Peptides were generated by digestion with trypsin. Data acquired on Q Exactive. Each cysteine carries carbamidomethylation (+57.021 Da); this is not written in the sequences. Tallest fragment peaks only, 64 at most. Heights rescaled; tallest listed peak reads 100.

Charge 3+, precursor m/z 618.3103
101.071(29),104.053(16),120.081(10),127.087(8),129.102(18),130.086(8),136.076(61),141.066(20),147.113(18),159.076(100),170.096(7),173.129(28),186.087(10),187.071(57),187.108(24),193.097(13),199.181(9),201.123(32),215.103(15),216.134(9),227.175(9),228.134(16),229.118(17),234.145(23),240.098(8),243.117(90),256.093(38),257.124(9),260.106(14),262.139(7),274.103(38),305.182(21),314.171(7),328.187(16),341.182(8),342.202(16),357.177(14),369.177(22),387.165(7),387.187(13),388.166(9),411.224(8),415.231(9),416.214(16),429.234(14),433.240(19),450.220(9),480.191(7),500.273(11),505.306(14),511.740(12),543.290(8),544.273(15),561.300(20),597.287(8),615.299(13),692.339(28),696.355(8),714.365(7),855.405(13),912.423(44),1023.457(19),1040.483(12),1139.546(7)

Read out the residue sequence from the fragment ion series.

The precursor at m/z 618.3103 with charge 3+ has a neutral mass of 1851.909 Da.

Reading from the C-terminal end, the y series starts at water plus a proton (19.018):
y1 147.113: +128.095 = K
y2 234.145: +87.032 = S
y3 305.182: +71.037 = A
y4 433.240: +128.058 = Q
y5 561.300: +128.060 = Q
y6 692.339: +131.039 = M
y7 855.405: +163.066 = Y
y8 912.423: +57.018 = G
y9 1040.483: +128.060 = Q
y10 1139.546: +99.063 = V
Intact peptide (MH+) less the final y ion: 713.37 = a stretch of undetermined residues

The b-ion series, read from the N-terminus, with a start of 1.007 (one proton):
b? 187.071: +186.064 = possibly W, or A + D, or E + G
b? 274.103: +87.032 = S
b? 387.187: +113.084 = L/I
b? 500.273: +113.086 = L/I
b? 615.299: +115.026 = D
b? 714.365: +99.066 = V

Together the steps give [186.064]SLLDVVQGYMQQASK, with each open stretch written as its mass. Mass does not tell L from I, so L stands for either.

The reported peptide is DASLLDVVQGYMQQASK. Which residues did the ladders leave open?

DA weighs 186.064, for the gap of 186.064.
Its calculated mass is 1851.904 Da, and the precursor gives 1851.909.

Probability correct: 99%
Peak labels: 147.113 is y1+ | 234.145 is y2+ | 305.182 is y3+ | 433.240 is y4+ | 561.300 is y5+ | 692.339 is y6+ | 855.405 is y7+ | 912.423 is y8+ | 1040.483 is y9+ | 1139.546 is y10+ | 187.071 is b2+ | 274.103 is b3+ | 387.187 is b4+ | 500.273 is b5+ | 615.299 is b6+ | 714.365 is b7+ | 129.102 is y1-H2O+ | 130.086 is y1-NH3+ | 216.134 is y2-H2O+ | 415.231 is y4-H2O+ | 416.214 is y4-NH3+ | 543.290 is y5-H2O+ | 544.273 is y5-NH3+ | 1023.457 is y9-NH3+ | 511.740 is y9-H2O++ | 256.093 is b3-H2O+ | 369.177 is b4-H2O+ | 597.287 is b6-H2O+ | 696.355 is b7-H2O+ | 159.076 is a2+ | 173.129 is int. SL-CO | 186.087 is int. QG | 187.108 is int. DV-CO | 199.181 is int. LL-CO | 201.123 is int. SL | 215.103 is int. DV | 227.175 is int. LL | 228.134 is int. VQ | 229.118 is int. LD | 257.124 is int. QQ | 260.106 is int. MQ | 314.171 is int. DVV | 328.187 is int. LDV | 342.202 is int. LLD | 388.166 is int. MQQ | 429.234 is int. SLLD | 480.191 is int. QGYM | 101.071 is immonium Q | 104.053 is immonium M | 136.076 is immonium Y